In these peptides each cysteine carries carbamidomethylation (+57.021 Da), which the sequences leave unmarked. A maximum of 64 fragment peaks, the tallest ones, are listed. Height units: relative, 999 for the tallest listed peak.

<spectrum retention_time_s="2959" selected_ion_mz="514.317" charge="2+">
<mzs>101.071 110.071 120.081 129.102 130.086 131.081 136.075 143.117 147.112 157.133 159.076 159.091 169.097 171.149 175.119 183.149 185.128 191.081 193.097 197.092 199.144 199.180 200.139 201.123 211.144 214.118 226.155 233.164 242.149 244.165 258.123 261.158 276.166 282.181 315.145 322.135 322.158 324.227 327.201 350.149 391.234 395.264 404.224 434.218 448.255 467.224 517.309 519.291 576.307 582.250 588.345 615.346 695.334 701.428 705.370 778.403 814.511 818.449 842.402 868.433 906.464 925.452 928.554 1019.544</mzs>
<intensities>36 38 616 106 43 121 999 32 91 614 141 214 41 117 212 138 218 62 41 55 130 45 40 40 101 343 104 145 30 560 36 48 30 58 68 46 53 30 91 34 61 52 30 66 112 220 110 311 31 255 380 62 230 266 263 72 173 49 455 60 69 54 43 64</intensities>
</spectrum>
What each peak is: [(175.119, "y1"), (276.166, "y2"), (404.224, "y3"), (517.309, "y4"), (588.345, "y5"), (701.428, "y6"), (814.511, "y7"), (928.554, "y8"), (214.118, "b2"), (327.201, "b3"), (197.092, "b2-NH3"), (101.071, "Q immonium")]
Proposed peptide: VNLLALQTR
Reliability: firm, 99%
Other candidates: none found
Mods: none; Calculated monoisotopic mass: 1026.6186 Da; Matched intensity: 19%; Bonds covered: 8 of 8; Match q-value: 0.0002; Protein: VPS35 endosomal protein sorting factor-like isoform X1 (LOC116291162, A0A6P8HEJ2); Protein positions: 689-697; Measured neutral mass: 1026.619 Da
Likely also present: TGYWAGFPK [z=2] - y1 147.112, b2 159.076, y2 244.165, y3 391.234, y4 448.255, y5 519.291, y6 705.370, y7 868.433, y8 925.452

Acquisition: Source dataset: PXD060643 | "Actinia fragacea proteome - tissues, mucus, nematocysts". organism=Actinia fragacea. The sample: material: nematocysts; extract: SDT buffer protein extract, trypsin digest. Proteolysis was carried out with trypsin. Data were collected on Q Exactive HF.